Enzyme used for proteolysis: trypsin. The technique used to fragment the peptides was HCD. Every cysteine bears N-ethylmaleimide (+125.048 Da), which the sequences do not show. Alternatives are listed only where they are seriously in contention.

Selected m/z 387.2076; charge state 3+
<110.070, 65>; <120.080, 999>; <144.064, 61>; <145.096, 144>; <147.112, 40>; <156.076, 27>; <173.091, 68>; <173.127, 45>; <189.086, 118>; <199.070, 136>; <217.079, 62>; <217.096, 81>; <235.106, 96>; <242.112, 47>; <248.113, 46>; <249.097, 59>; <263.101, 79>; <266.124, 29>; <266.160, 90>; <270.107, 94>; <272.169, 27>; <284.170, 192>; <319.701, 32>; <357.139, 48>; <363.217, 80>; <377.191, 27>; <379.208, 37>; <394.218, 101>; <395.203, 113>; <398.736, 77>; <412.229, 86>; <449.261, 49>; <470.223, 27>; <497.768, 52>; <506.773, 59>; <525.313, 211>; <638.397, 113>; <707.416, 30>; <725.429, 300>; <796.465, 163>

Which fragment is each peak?
147.112 y1, 284.170 y2, 412.229 y3, 525.313 y4, 638.397 y5, 319.701 y5²⁺, 725.429 y6, 363.217 y6²⁺, 796.465 y7, 398.736 y7²⁺, 449.261 y8²⁺, 506.773 y9²⁺, 263.101 b2, 266.160 y2-H2O, 394.218 y3-H2O, 395.203 y3-NH3, 707.416 y6-H2O, 497.768 y9-H2O²⁺, 235.106 a2, 145.096 internal TA-CO, 173.091 internal TA, 189.086 internal DT-CO, 199.070 internal DT-H2O, 217.079 internal DT, 266.124 internal QH, 379.208 internal IQH, 110.070 Imm-H, 120.080 Imm-F

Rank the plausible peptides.
FDTASLIQHK [99%]

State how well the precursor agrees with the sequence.
The m/z calculates to 387.2084, so the error is -2.0 ppm.

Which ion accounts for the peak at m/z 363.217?
m/z 363.217 is assigned as y6²⁺, that is, the last 6 residues (SLIQHK), charge 2+.

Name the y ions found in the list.
y1, y2, y3, y4, y5, y6, y7, y8 and y9.